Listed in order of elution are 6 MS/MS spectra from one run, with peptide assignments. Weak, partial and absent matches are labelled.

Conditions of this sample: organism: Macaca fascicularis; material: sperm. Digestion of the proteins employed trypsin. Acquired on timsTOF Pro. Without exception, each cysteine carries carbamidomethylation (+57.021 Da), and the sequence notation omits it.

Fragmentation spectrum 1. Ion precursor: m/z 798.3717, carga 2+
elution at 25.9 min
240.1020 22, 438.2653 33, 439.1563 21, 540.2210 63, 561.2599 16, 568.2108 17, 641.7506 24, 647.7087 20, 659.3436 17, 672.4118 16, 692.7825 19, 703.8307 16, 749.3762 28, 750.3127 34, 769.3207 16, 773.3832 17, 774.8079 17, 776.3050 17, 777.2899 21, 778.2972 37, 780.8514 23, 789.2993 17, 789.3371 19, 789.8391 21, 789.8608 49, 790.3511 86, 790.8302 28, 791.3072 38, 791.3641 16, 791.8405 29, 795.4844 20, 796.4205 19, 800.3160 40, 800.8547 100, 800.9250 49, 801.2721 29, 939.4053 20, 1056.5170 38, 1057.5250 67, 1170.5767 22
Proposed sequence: QE[Dehydrated]WNPSVNENQLR [0.35]; or other [0.65]
Fragment assignments:
240.1020	b2
540.2210	b4
659.3436	y5
773.3832	y6
789.8608	prec-NH3++
1056.5170	y9
1170.5767	y10

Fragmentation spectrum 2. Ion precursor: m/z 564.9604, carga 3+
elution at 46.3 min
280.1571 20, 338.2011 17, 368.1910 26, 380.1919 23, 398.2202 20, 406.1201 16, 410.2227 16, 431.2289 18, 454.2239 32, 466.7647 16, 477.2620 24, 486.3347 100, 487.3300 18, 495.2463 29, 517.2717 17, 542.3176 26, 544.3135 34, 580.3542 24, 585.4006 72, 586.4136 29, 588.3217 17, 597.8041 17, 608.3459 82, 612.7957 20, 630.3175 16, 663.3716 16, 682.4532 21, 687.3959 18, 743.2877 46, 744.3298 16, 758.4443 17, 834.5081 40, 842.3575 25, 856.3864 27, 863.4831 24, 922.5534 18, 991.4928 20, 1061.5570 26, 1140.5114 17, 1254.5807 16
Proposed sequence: no confident match

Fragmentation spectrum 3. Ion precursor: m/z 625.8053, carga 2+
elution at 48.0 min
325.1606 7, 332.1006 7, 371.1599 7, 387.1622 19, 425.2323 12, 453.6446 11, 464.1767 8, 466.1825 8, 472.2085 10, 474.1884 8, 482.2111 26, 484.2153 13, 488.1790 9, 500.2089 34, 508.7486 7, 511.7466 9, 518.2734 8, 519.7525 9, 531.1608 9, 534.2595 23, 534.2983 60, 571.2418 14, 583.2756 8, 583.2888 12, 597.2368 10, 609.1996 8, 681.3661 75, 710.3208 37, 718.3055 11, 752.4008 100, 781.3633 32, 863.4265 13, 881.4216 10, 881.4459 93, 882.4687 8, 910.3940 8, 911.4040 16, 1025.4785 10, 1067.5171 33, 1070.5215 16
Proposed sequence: LNLEAIN[Deamidated]FCR [0.85]; or other [0.15]
Calculated mass: 1249.6125 Da; Mass error: -13.2 ppm
Fragment assignments:
482.2111	y3
597.2368	y4
710.3208	y5
781.3633	y6
910.3940	y7

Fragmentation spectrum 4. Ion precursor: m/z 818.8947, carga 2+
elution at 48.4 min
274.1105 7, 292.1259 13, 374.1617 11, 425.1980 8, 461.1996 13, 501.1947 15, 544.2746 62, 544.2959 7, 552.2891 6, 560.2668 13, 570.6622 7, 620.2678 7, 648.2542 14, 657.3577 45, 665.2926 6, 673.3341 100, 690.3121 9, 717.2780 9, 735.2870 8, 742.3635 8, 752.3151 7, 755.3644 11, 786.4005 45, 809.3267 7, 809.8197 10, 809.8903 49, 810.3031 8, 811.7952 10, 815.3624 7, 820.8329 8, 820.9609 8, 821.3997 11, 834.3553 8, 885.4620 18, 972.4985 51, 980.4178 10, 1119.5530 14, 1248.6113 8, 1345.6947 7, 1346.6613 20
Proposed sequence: QYPEFSVELPNTGR [0.99]
Calculated mass: 1635.7893 Da; Mass error: -8.8 ppm
Fragment assignments:
274.1105	b2-H2O
292.1259	b2
461.1996	PEFS internal
501.1947	b4-NH3
544.2746	y5
560.2668	PEFSV internal
648.2542	b5-NH3
657.3577	y6
665.2926	b5
673.3341	y12++
735.2870	b6-NH3
752.3151	b6
786.4005	y7
809.8903	prec-H2O++
834.3553	b7-NH3
885.4620	y8
972.4985	y9
980.4178	b8
1119.5530	y10
1248.6113	y11

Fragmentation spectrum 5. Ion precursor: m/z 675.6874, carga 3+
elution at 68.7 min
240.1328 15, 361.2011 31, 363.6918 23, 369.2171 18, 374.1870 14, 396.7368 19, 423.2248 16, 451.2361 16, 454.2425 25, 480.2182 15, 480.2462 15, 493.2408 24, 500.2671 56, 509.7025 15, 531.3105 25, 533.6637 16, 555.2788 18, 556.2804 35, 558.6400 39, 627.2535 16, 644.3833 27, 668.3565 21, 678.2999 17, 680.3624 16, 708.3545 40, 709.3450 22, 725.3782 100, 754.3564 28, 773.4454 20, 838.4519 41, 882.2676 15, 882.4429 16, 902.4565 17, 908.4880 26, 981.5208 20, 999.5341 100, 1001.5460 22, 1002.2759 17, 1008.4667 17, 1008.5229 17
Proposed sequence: PTLNELGISTPEELGLDKV [0.90]
Calculated mass: 2024.0678 Da; Mass error: -13.5 ppm
Fragment assignments:
361.2011	y3
500.2671	y9++
531.3105	y5
555.2788	b5
644.3833	y6
668.3565	b6
708.3545	b7-NH3
725.3782	b7
773.4454	y7
838.4519	b8
908.4880	b9-NH3
981.5208	y9-H2O
999.5341	y9
1008.5229	b10-H2O

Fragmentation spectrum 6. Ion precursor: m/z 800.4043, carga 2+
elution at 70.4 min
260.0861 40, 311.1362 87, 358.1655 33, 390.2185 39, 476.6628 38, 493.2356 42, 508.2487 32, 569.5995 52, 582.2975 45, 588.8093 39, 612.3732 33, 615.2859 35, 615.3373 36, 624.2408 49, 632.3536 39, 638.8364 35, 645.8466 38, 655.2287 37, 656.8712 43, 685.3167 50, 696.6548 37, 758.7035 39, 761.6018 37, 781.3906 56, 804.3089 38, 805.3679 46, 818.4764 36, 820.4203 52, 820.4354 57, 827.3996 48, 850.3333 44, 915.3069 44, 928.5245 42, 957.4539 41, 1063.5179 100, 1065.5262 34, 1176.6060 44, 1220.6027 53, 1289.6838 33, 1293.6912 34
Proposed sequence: YFILGADPQFGLMK [0.80]; or other [0.20]
Fragment assignments:
311.1362	b2
588.8093	y11++
820.4354	y7
1063.5179	y10
1176.6060	y11
1289.6838	y12